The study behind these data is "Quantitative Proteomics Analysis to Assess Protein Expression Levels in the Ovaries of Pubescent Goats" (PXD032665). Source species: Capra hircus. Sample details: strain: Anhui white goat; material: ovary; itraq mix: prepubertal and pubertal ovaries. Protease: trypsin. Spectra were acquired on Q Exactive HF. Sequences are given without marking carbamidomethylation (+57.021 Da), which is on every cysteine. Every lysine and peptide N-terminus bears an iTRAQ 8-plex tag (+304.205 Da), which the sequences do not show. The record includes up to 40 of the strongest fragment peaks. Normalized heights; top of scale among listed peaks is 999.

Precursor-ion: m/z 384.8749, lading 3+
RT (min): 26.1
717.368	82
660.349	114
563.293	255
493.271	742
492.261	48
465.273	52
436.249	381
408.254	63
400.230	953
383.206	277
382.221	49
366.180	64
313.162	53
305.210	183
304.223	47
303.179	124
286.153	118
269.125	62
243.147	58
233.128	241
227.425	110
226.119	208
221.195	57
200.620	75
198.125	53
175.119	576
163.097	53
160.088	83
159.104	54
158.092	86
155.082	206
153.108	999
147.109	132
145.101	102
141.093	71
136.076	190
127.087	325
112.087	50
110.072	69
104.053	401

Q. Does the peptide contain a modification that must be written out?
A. No, none.

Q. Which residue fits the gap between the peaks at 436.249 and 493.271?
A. A gap of 57.022 fits glycine (G), residue mass 57.021.

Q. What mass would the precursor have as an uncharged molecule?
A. The expression (m/z − 1.00728) × 3 evaluates to 1151.603 Da.

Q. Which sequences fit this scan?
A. MGPYPQR
Assignment confidence: near certain
Lower-ranked matches: none in contention

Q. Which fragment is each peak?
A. y1 at 175.119; y2 at 303.179; y3 at 400.230; y3²⁺ at 200.620; y4 at 563.293; y5 at 660.349; y6 at 717.368; b1 at 436.249; b2 at 493.271; y1-NH3 at 158.092; y2-NH3 at 286.153; y3-H2O at 382.221; y3-NH3 at 383.206; a1 at 408.254; a2 at 465.273; internal GP-CO at 127.087; internal GP at 155.082; internal PQ-CO at 198.125; internal PQ at 226.119; imm. M at 104.053; imm. R-NH3 at 112.087; imm. Y at 136.076

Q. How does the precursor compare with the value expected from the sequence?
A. The m/z calculates to 384.8761, so the error is -3.1 ppm.